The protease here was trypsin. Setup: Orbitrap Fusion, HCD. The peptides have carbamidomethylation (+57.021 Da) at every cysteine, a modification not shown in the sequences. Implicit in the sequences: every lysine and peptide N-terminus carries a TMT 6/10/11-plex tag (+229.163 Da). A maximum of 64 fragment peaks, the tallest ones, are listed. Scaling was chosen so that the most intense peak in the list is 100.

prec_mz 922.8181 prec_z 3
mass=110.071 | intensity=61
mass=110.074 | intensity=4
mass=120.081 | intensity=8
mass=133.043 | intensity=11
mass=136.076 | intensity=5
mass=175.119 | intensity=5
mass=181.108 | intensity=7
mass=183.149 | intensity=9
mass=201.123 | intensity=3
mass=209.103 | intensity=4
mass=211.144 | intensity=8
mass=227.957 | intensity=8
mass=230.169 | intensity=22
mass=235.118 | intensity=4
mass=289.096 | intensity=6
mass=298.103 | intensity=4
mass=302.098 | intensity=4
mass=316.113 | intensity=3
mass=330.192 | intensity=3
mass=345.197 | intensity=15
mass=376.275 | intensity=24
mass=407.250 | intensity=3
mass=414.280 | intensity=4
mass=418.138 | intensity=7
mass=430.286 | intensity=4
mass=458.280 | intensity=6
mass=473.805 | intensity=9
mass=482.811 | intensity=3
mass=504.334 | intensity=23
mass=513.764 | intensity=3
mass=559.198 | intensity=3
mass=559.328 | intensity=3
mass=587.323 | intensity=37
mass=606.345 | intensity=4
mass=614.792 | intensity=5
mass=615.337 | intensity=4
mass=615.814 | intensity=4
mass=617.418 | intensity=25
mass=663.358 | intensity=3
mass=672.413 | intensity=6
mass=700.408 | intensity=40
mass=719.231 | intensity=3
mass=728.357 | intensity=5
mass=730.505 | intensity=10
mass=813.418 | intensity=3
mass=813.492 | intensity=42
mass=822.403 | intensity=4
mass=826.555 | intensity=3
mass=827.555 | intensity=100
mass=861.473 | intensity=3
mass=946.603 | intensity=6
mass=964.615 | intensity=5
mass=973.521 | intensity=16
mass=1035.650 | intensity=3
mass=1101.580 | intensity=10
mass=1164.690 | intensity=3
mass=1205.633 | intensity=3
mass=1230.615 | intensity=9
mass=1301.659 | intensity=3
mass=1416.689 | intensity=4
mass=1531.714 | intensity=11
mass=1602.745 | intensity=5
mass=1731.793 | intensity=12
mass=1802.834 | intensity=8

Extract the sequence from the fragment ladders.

The neutral mass calculated from the precursor m/z 922.8181 and charge 3+ is 2765.432 Da.

y series, read from the C-terminus, beginning at water plus a proton (19.018):
y1 376.275: +357.257 = K(+229.16)
y2 504.334: +128.059 = Q
y3 617.418: +113.084 = L/I
y4 730.505: +113.087 = L/I
y5 827.555: +97.050 = P
y6 964.615: +137.060 = H
y7 1035.650: +71.035 = A
y8 1164.690: +129.040 = E
The last y ion falls 1601.75 short of MH+, which corresponds to residues left unassigned

From the N-terminus, the b series, with one proton (1.007) as its origin:
b1 345.197: +344.190 = D with the terminal +229.16
b2 458.280: +113.083 = L/I
b3 587.323: +129.043 = E
b4 700.408: +113.085 = L/I
b5 813.492: +113.084 = L/I
b6 973.521: +160.029 = C(+57.02)
b7 1101.580: +128.059 = Q
b8 1230.615: +129.035 = E
b9 1301.659: +71.044 = A
b10 1416.689: +115.030 = D
b11 1531.714: +115.025 = D
b12 1602.745: +71.031 = A
b13 1731.793: +129.048 = E
b14 1802.834: +71.041 = A

Spectrum assigned to DIEILCQEADDAEAHPIIQK (calc. 2765.431 Da). The ladders do not distinguish L from I.

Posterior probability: 99%
Interpreted peaks:
immonium H: 110.071
immonium C(cam): 133.043
internal-AH-CO: 181.108
internal-PI-CO: 183.149
internal-AH: 209.103
internal-PI: 211.144
intact tag: 230.169
internal-HP: 235.118
internal-CQ: 289.096
internal-EAD-H2O: 298.103
internal-ADD: 302.098
internal-EAD: 316.113
b1: 345.197
y1: 376.275
y5(2+): 414.280
internal-CQE: 418.138
a2: 430.286
b2: 458.280
y6(2+): 482.811
y2: 504.334
a3: 559.328
b3: 587.323
y3: 617.418
a4: 672.413
b4: 700.408
y4: 730.505
b5: 813.492
y5: 827.555
y6: 964.615
b6: 973.521
y7: 1035.650
b7: 1101.580
y8: 1164.690
b8: 1230.615
b9: 1301.659
b10: 1416.689
b11: 1531.714
b12: 1602.745
b13: 1731.793
b14: 1802.834